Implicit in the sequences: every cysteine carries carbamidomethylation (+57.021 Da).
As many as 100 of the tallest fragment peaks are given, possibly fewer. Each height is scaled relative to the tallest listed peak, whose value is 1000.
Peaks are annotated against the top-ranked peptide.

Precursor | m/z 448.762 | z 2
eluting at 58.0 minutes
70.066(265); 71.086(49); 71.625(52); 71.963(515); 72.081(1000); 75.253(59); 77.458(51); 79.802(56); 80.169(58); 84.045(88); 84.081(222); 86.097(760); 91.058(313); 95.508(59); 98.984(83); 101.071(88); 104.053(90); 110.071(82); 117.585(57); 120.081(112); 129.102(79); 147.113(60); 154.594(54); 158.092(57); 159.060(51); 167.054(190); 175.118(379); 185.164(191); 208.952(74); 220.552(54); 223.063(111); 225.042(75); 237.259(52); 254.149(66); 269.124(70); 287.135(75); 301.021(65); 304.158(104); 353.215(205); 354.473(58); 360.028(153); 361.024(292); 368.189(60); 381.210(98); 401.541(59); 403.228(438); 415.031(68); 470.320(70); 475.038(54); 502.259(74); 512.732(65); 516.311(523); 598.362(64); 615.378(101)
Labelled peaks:
mz,ion
175.118,y1
304.158,y2
403.228,y3
516.311,y4
615.378,y5
381.210,b4
158.092,y1-17
287.135,y2-17
84.045,a1
254.149,a3
353.215,a4
72.081,immonium V
86.097,immonium L/I
101.071,immonium Q
First choice: (pyro)-QGLVIVER - 99%
PTMs: cyclisation to pyroglutamate on the N-terminus; Calculated monoisotopic mass: 895.5127 Da; Bond coverage: 5 of 7; Protein match: AsmA domain-containing protein (NITMOv2_0201, A0A0K2G6P0); Measured neutral mass: 895.509 Da; Order not shown by the fragments: Q1-L3

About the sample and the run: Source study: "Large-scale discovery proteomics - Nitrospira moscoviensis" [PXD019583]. This one is from Nitrospira moscoviensis. Recorded for this sample: run type: fraction series; strain: M-1; genome: NZ_CP011801.1; material: cells; medium: NOB mineral salts medium with nitrite; setting: membrane bioreactor, steady state; extract: soluble protein fraction, high pH reversed-phase fractionated; fraction: high pH fraction 8. The sample was digested using trypsin. Spectra from Q Exactive.